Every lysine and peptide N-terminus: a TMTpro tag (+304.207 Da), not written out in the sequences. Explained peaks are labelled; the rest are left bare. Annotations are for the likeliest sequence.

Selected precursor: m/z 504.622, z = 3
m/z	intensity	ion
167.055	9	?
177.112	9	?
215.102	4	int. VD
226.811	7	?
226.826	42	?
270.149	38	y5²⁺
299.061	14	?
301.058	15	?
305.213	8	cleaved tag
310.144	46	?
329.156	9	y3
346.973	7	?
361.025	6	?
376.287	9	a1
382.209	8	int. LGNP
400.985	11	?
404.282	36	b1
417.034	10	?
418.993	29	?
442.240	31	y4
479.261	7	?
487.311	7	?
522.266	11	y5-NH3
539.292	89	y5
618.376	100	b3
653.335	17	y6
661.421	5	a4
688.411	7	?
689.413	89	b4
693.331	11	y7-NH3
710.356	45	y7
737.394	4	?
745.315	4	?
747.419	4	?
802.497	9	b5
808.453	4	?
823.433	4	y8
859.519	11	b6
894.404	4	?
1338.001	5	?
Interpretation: VVDALGNPID[Dehydrated]GR (prob. 85%)
Elemental formula: C60[13C]7H111N17[15N]2O20 | Calculated monoisotopic mass: 1510.8428 Da | Protein: ATP synthase subunit alpha (atpA, Q6MGM5) | Protein positions: 109-120 | Protein's organism: Bdellovibrio bacteriovorus | Measured neutral mass: 1510.844 Da

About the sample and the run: Protease: trypsin. The spectra were recorded on Orbitrap Fusion Lumos.